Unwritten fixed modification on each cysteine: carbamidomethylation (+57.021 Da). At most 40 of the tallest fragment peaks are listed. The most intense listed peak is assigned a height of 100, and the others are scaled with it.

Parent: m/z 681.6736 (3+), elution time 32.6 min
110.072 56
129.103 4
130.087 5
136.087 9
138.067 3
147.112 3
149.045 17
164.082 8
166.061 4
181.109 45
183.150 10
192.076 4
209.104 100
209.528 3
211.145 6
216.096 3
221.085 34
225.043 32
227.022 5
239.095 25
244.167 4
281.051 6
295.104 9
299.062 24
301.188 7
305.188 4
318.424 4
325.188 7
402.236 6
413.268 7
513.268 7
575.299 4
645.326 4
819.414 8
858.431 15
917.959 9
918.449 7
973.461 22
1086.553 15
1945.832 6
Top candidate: HAPINSAQHLDNVDQTGPK as its M+1 isotope 0.90
Matched intensity: 59%; Backbone bonds with an ion: 10 of 18; Source protein: Ribosomal RNA-processing protein 8 (RRP8, O43159); Location: 139-157; Observed mass: 2041.999 Da (M+1 peak); Order not shown by the fragments: H1-A2, P3-Q8, N12-V13, D14-Q15
Annotation:
110.072 56 H immonium
129.103 4 y1-H2O
130.087 5 y1-NH3
136.087 9 unassigned
138.067 3 unassigned
147.112 3 y1
149.045 17 unassigned
164.082 8 unassigned
166.061 4 unassigned
181.109 45 a2
183.150 10 int. PI-CO
192.076 4 unassigned
209.104 100 b2
209.528 3 unassigned
211.145 6 int. PI
216.096 3 unassigned
221.085 34 unassigned
225.043 32 unassigned
227.022 5 unassigned
239.095 25 unassigned
244.167 4 y2
281.051 6 unassigned
295.104 9 unassigned
299.062 24 unassigned
301.188 7 y3
305.188 4 unassigned
318.424 4 unassigned
325.188 7 int. PIN
402.236 6 y4
413.268 7 unassigned
513.268 7 y5-NH3
575.299 4 unassigned
645.326 4 y6
819.414 8 b8
858.431 15 y8
917.959 9 unassigned
918.449 7 unassigned
973.461 22 y9
1086.553 15 y10
1945.832 6 unassigned

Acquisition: This one is from Homo sapiens. The digestion used trypsin. Method used for fragmentation: HCD.